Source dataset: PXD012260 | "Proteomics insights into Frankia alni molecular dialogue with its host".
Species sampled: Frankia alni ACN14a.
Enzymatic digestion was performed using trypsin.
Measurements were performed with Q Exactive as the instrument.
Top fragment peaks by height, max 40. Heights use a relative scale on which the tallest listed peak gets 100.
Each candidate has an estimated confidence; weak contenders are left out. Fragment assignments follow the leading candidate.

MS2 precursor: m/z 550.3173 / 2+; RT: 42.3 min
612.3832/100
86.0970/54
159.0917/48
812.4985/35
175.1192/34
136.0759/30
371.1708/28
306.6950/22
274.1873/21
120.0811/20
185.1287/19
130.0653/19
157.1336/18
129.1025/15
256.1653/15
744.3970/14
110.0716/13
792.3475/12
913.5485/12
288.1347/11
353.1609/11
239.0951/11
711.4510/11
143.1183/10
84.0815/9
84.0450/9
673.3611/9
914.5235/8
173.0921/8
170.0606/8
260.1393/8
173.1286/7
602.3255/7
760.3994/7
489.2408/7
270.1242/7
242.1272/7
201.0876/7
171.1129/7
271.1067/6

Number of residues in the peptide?
Its length is 10 residues.

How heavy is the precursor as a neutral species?
1098.620 Da = 2 × (m/z − 1.00728).

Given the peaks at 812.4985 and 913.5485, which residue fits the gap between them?
gap=101.0500; residue=threonine (T); residue mass=101.0477

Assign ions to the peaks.
175.1192 = y1, 274.1873 = y2, 612.3832 = y6, 306.6950 = y6^2, 711.4510 = y7, 812.4985 = y8, 913.5485 = y9, 288.1347 = b2, 270.1242 = b2-H2O, 371.1708 = b3-H2O, 260.1393 = a2, 157.1336 = int. AI-CO, 185.1287 = int. AI, 86.0970 = imm. L/I, 159.0917 = imm. W

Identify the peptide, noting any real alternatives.
  WTTVPGAIVR 99%